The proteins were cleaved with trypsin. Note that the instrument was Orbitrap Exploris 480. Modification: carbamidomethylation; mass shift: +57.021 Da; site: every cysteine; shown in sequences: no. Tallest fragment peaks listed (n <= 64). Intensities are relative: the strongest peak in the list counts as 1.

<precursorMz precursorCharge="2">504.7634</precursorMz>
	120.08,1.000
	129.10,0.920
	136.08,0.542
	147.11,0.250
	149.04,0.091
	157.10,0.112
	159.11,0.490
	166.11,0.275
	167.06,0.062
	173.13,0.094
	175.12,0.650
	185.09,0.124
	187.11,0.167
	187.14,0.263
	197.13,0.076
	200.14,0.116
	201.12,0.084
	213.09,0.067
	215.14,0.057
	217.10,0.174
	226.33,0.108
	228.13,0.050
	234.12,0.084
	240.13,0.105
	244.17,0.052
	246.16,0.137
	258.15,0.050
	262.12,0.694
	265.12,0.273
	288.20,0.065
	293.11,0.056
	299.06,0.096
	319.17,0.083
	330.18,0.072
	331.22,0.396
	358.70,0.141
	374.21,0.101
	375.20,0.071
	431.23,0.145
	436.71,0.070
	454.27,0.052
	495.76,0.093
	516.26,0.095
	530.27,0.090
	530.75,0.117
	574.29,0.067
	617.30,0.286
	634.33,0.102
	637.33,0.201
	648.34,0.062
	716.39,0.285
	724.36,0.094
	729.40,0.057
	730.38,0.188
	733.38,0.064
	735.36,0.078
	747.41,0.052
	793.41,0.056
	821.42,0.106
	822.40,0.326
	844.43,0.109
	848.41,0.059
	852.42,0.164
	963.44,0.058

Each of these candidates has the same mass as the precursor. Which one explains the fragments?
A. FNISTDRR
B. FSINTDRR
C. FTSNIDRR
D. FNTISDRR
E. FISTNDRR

Option A. b and y ions that find a matching peak: 8 for A, 3 for B, 3 for C, 6 for D and 3 for E.

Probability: 99%
Assigned peaks: 120.08 [immonium F] | 175.12 [y1] | 234.12 [a2] | 262.12 [b2] | 331.22 [y2] | 374.21 [y6(2+)] | 375.20 [b3] | 431.23 [y7(2+)] | 495.76 [precursor-H2O(2+)] | 530.27 [y4-NH3] | 617.30 [y5-NH3] | 634.33 [y5] | 729.40 [y6-H2O] | 730.38 [y6-NH3] | 747.41 [y6] | 844.43 [y7-NH3]
Apparently also in the isolation window: KEPVPDDSDLDRK/3 at m/z 505.25, with 147.11 [y1] | 258.15 [b2] | 454.27 [b4] | 733.38 [y6] | 848.41 [y7] | 963.44 [y8]